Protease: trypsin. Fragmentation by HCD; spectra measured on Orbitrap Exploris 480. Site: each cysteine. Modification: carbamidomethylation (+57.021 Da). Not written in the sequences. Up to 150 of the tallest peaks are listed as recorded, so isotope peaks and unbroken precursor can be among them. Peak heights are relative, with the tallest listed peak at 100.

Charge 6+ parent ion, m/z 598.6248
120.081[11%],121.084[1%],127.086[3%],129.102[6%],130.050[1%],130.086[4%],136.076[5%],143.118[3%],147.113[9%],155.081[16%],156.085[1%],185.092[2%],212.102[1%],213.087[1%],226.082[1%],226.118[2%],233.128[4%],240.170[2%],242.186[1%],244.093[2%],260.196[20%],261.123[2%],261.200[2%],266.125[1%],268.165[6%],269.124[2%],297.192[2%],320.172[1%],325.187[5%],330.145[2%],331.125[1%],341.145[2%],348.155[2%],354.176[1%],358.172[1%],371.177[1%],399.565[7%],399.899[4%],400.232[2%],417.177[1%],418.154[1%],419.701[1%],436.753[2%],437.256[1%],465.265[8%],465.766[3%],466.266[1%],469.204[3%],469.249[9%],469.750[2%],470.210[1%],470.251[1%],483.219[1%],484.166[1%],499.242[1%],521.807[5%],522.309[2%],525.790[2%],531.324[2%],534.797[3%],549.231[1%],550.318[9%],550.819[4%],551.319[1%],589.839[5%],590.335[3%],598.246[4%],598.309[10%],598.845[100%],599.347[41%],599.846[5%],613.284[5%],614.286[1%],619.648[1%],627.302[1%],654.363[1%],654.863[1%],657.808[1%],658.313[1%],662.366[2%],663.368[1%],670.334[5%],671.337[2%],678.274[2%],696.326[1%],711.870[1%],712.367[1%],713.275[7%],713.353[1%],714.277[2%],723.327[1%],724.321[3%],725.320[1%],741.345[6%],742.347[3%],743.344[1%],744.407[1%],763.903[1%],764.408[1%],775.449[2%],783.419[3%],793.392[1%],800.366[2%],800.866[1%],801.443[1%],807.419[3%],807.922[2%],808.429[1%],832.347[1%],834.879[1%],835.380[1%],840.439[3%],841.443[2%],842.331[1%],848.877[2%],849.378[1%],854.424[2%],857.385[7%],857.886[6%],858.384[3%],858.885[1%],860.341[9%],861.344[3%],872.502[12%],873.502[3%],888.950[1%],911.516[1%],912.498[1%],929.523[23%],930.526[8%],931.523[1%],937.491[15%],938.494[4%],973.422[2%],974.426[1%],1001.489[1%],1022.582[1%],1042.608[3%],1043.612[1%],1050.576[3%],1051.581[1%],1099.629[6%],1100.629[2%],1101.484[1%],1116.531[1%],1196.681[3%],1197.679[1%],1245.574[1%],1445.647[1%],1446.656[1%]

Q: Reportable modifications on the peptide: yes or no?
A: No, none.

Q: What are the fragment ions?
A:
m/z 147.113: y1 +K
m/z 260.196: y2 +I
m/z 531.324: y4 +RD
m/z 662.366: y5 +M
m/z 775.449: y6 +L
m/z 872.502: y7 +P
m/z 436.753: y7^2
m/z 929.523: y8 +G
m/z 465.265: y8^2
m/z 1042.608: y9 +I
m/z 521.807: y9^2
m/z 1099.629: y10 +G
m/z 550.318: y10^2
m/z 1196.681: y11 +P
m/z 399.565: y11^3
m/z 763.903: y14^2 +SNE
m/z 807.419: y15^2 +S
m/z 888.950: y16^2 +Y
m/z 213.087: b2 +DP
m/z 341.145: b3 +Q
m/z 469.204: b4 +Q
m/z 713.275: b6 +ED
m/z 860.341: b7 +F
m/z 973.422: b8 +L
m/z 1101.484: b9 +Q
m/z 657.808: b11^2 +GR
m/z 1445.647: b12 +M
m/z 723.327: b12^2
m/z 800.366: b14^2 +PG
m/z 857.385: b15^2 +N
m/z 129.102: y1-18
m/z 130.086: y1-17
m/z 242.186: y2-18
m/z 911.516: y8-18
m/z 912.498: y8-17
m/z 589.839: y11-18^2
m/z 654.363: y12-18^2
m/z 711.870: y13-17^2
m/z 842.331: b7-18
m/z 848.877: b15-17^2
m/z 185.092: a2
m/z 832.347: a7
m/z 127.086: int PG-28
m/z 155.081: int PG
m/z 212.102: int NP
m/z 226.082: int NE-18
m/z 226.118: int PQ
m/z 233.128: int PY-28
m/z 244.093: int NE
m/z 261.123: int PY
m/z 268.165: int PGI
m/z 269.124: int PGN
m/z 325.187: int PGIG
m/z 330.145: int PYS-18
m/z 331.125: int SNE
m/z 348.155: int PYS
m/z 354.176: int PQQ
m/z 418.154: int SSNE
m/z 483.219: int PQQE
m/z 549.231: int PYSSN
m/z 598.246: int PQQED
m/z 678.274: int PYSSNE
m/z 120.081: F immonium
m/z 136.076: Y immonium
m/z 121.084: F immonium+i
m/z 156.085: int PG+i
m/z 261.200: y2+i
m/z 399.899: y11^3+i
m/z 400.232: y11^3+2i
m/z 437.256: y7^2+i
m/z 465.766: y8^2+i
m/z 466.266: y8^2+2i
m/z 470.210: b4+i
m/z 522.309: y9^2+i
m/z 550.819: y10^2+i
m/z 551.319: y10^2+2i
m/z 590.335: y11-18^2+i
m/z 654.863: y12-18^2+i
m/z 658.313: b11^2+i
m/z 663.368: y5+i
m/z 712.367: y13-17^2+i
m/z 714.277: b6+i
m/z 764.408: y14^2+i
m/z 800.866: b14^2+i
m/z 807.922: y15^2+i
m/z 808.429: y15^2+2i
m/z 849.378: b15-17^2+i
m/z 857.886: b15^2+i
m/z 858.384: b15^2+2i
m/z 858.885: b15^2+3i
m/z 861.344: b7+i
m/z 873.502: y7+i
m/z 930.526: y8+i
m/z 931.523: y8+2i
m/z 974.426: b8+i
m/z 1043.612: y9+i
m/z 1100.629: y10+i
m/z 1197.679: y11+i
m/z 1446.656: b12+i

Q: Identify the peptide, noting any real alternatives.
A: DPQQEDFLQGRMPGNPYSSNEPGIGPLMRDIK
Match probability: 99%